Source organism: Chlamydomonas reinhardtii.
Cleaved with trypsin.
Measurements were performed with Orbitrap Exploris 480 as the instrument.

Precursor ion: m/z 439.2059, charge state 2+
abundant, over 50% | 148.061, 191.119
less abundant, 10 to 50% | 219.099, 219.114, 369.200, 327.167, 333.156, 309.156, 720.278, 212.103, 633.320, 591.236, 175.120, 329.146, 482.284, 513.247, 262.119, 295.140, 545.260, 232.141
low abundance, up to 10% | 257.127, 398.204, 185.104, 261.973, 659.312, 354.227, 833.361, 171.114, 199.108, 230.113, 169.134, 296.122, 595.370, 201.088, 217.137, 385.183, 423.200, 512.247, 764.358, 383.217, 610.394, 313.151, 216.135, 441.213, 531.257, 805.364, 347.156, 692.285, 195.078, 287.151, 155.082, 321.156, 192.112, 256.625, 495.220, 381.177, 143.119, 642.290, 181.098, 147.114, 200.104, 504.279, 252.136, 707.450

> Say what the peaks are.
148.061 -> y1; 171.114 -> internal-PT-CO; 181.098 -> internal-PT-H2O; 191.119 -> a2; 199.108 -> internal-PT; 200.104 -> internal-QA; 201.088 -> y2-H2O; 212.103 -> internal-NP; 219.099 -> y2; 219.114 -> b2; 230.113 -> internal-TQ; 262.119 -> internal-FN; 295.140 -> internal-NPT-H2O; 309.156 -> internal-PTQ-H2O; 313.151 -> internal-NPT; 327.167 -> internal-PTQ; 329.146 -> y3-H2O; 333.156 -> b3; 347.156 -> y3; 398.204 -> internal-PTQA; 441.213 -> internal-NPTQ; 513.247 -> b5-H2O; 531.257 -> b5; 545.260 -> y5; 642.290 -> b6-NH3; 659.312 -> b6

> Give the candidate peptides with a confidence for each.
- AFNPTQAE (0.95)

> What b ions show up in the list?
b2, b3, b5 and b6.

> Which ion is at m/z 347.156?
Identity of m/z 347.156: y3 - the last 3 residues (QAE), charge 1+.

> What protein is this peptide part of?
Photosystem II D2 protein (psbD, P06007), residues 234 to 241.